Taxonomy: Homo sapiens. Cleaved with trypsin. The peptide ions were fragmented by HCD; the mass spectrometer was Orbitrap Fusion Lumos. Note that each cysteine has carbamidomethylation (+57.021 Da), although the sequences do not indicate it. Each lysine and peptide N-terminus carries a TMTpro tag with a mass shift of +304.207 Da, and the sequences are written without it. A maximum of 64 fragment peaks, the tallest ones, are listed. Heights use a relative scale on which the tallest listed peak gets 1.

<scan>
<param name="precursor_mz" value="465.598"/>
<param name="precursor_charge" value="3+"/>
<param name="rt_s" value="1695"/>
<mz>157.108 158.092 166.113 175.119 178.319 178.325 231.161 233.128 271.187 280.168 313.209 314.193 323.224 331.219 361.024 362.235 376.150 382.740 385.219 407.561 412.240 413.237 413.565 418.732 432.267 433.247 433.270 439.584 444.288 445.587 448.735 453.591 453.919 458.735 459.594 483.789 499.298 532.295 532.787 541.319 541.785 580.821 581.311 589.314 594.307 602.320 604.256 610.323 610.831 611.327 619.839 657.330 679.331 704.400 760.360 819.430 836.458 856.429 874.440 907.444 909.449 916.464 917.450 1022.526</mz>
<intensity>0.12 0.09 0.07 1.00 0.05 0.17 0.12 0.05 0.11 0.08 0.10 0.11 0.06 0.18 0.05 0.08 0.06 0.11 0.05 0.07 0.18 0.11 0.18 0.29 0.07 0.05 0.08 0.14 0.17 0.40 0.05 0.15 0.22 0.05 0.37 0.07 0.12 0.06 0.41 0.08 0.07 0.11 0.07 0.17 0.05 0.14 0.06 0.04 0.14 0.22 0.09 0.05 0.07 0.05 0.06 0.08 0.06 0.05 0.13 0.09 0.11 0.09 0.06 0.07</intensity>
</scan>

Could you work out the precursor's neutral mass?
Mass (neutral) 1393.772 Da, computed as (m/z − 1.00728) × 3.

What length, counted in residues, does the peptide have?
The peptide has 8 residues.

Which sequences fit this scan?
RPYDLDRR
Estimated probability: 90%
Also possible: n/a

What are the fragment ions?
y1 = 175.119, y2 = 331.219, y2^2+ = 166.113, y4^2+ = 280.168, b1^2+ = 231.161, b4 = 836.458, b4^2+ = 418.732, b6^2+ = 532.787, y1-H2O = 157.108, y1-NH3 = 158.092, y2-H2O = 313.209, y2-NH3 = 314.193, y4-H2O = 541.319, y5-NH3 = 657.330, y7-H2O = 916.464, y7-NH3 = 917.450, y7-H2O^2+ = 458.735, b3-NH3 = 704.400, b4-NH3 = 819.430, b7-NH3^2+ = 602.320, parent-H2O^3+ = 459.594, int PYD = 376.150, int LDR = 385.219, int PYDLD = 604.256, int PYDLDR = 760.360

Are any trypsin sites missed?
1 (after R7).